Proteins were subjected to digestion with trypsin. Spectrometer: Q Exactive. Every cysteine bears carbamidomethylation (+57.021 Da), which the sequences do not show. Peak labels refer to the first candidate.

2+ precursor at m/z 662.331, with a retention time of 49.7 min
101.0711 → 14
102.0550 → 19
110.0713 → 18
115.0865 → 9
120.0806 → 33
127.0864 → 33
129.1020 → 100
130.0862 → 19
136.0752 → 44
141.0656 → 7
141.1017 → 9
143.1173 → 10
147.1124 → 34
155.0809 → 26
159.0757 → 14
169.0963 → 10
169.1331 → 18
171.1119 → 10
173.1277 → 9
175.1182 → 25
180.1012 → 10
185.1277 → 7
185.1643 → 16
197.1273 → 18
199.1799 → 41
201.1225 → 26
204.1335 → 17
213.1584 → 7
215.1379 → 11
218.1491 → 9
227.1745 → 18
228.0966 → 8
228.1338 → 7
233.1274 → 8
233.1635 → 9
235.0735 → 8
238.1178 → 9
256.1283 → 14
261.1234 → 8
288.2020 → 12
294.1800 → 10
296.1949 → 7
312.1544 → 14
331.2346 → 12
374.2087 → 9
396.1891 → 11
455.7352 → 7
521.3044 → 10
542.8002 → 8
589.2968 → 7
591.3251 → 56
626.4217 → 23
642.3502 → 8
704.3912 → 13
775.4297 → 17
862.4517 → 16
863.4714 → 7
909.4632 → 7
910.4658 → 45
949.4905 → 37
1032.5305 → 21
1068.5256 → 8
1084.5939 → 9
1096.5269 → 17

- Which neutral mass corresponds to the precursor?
  1322.647 Da. Working: subtract the proton mass 1.00728 from the m/z, then multiply by 2.

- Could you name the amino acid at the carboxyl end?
  The residue is lysine (K).

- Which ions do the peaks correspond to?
  147.1124 (y1+) | 294.1800 (y2+) | 521.3044 (y5+) | 910.4658 (y8+) | 455.7352 (y8++) | 1068.5256 (y10+) | 155.0809 (b2+) | 256.1283 (b3+) | 129.1020 (y1-H2O+) | 130.0862 (y1-NH3+) | 238.1178 (b3-H2O+) | 396.1891 (b5-H2O+) | 127.0864 (a2+) | 228.1338 (a3+) | 102.0550 (E immonium) | 120.0806 (F immonium) | 136.0752 (Y immonium)

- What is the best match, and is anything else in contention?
  GPTGTPYEGGIFK - almost certain

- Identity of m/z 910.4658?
  Peak at m/z 910.4658, assigned y8+: the last 8 residues (PYEGGIFK), charge 1+.